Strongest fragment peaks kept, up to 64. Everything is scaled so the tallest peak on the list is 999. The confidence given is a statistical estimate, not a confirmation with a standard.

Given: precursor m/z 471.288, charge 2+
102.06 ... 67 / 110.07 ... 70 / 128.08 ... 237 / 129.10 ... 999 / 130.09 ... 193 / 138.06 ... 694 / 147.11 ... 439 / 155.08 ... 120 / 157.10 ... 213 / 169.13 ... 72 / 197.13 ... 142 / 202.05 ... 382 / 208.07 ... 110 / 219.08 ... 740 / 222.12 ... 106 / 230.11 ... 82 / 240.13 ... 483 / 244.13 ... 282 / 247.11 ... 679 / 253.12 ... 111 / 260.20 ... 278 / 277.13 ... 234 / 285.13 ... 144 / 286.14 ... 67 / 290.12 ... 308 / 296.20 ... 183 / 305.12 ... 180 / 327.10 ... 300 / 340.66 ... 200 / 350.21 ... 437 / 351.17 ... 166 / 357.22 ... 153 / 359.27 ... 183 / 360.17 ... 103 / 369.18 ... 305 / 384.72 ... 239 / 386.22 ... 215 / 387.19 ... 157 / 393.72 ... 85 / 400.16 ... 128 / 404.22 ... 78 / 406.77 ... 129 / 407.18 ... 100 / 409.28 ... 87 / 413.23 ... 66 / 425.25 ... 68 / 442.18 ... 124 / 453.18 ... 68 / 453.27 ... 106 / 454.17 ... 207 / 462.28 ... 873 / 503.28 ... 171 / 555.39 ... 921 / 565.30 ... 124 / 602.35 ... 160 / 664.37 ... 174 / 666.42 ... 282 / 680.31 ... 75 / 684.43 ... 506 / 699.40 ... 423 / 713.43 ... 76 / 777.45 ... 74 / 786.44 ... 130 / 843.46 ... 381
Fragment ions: y1 147.11; y2 260.20; y3 359.27; y5 555.39; y6 684.43; y7 2+ 406.77; b3 387.19; y1-H2O 129.10; y1-NH3 130.09; y6-H2O 666.42; b2-H2O 240.13; b3-H2O 369.18; b5-H2O 565.30; b6-H2O 664.37; b7-H2O 777.45; a1 102.06; prec-H2O 2+ 462.28; internal PVV 296.20; internal PVVL 409.28
Assignment: EKEPVVLK (0.99)
PTMs: none
Formula: C43H76N10O13
Matched intensity: 41%
Cleavages seen: 6 of 7
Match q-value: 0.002
Termini: one end was not made by the enzyme

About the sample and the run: The sample: organism: Desulfofundulus kuznetsovii; strain: TPOSR; material: cells; genotype: wild type; treatment: electron donor: butanol; dose: 5 mM; medium: sulfate basal medium with cobalt and vitamin B12; time: mid-exponential phase; setting: 55 °C. Peptides were generated by digestion with trypsin. Instrument: Orbitrap Exploris 480, HCD.